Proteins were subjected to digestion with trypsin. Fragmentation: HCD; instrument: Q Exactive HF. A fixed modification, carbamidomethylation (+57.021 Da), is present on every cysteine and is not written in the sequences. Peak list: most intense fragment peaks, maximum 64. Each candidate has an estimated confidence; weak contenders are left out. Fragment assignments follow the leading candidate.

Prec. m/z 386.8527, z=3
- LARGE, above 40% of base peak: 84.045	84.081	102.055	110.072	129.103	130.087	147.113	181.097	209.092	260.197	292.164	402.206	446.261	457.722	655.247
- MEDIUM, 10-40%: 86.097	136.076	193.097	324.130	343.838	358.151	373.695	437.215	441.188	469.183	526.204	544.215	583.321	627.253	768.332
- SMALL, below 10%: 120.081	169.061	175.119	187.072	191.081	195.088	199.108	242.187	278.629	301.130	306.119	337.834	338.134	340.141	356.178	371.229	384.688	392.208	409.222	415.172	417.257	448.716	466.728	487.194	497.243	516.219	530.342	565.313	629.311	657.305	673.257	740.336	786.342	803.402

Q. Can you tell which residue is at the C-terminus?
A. K (lysine).

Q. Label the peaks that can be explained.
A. [(102.055, "a1"), (209.092, "b2-H2O"), (457.722, "y8-H2O²⁺"), (147.113, "y1"), (129.103, "y1-H2O"), (84.045, "Imm-E-H2O"), (292.164, "y5²⁺"), (84.081, "Imm-K-NH3"), (260.197, "y2"), (402.206, "y7²⁺"), (110.072, "Imm-H"), (446.261, "y4"), (130.087, "y1-NH3"), (136.076, "Imm-Y"), (86.097, "Imm-L/I"), (583.321, "y5"), (343.838, "y9³⁺"), (324.130, "int. HGE"), (373.695, "y6²⁺"), (437.215, "int. HGEI"), (358.151, "int. GYH"), (338.134, "b3-H2O"), (466.728, "y8²⁺"), (187.072, "int. EG"), (195.088, "int. HG"), (199.108, "a2"), (306.119, "int. HGE-H2O"), (487.194, "int. EGYH"), (415.172, "int. GYHG"), (242.187, "y2-H2O"), (301.130, "int. YH"), (803.402, "y7"), (169.061, "int. EG-H2O"), (565.313, "y5-H2O"), (371.229, "y3-H2O")]

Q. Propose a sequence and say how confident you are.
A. EPEGYHGEIK, very strong, 99%